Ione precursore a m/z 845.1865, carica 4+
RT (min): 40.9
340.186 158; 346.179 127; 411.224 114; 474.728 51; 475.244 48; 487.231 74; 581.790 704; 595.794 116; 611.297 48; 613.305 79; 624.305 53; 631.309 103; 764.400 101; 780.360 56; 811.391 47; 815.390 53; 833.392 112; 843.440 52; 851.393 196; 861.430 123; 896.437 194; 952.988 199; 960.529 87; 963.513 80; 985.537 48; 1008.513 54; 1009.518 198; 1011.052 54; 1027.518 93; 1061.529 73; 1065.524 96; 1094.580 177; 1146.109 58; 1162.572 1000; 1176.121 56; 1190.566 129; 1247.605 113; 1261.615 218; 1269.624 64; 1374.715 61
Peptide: VVM[+15.9949]PSTPLDAYGLLITAC[+57.0215]QEKNPVMFLEPK, probability 0.90
Mods: oxidation on M3 and carbamidomethylation on C18; Formula: C152H245N35O45S3; Theoretical neutral mass: 3376.7121 Da; Species: Myxococcus xanthus; Order taken from the database: V1-M3, P4-T6, P7-A10, T16-N22, P23-V24, M25-K30
Peak assignments:
764.400	y6
960.529	y8
896.437	y15++
952.988	y16++
1009.518	y17++
1094.580	y19++
1176.121	y20++
346.179	b3
631.309	b6
1027.518	b10
1190.566	b11
1247.605	b12
613.305	b6-H2O
963.513	b10-CH4SO
340.186	internal LEP
Further peaks fit a co-eluting peptide: FGMTTELAPIEALPGFSEAVAEGAK/3 at m/z 846.09, with b7 780.360, b8 851.393, y9 861.430, b10 1061.529, y11 1065.524, y12 1162.572, b12 1261.615

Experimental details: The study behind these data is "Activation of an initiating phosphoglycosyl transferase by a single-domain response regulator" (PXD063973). Derived from Myxococcus xanthus DK 1622. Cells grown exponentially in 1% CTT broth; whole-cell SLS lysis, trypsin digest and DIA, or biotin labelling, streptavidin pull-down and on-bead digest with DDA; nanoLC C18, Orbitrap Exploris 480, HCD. Recorded for this sample: strain: DK1622 background; material: cells. Digested with trypsin. Run on Orbitrap Exploris 480, fragmented with HCD.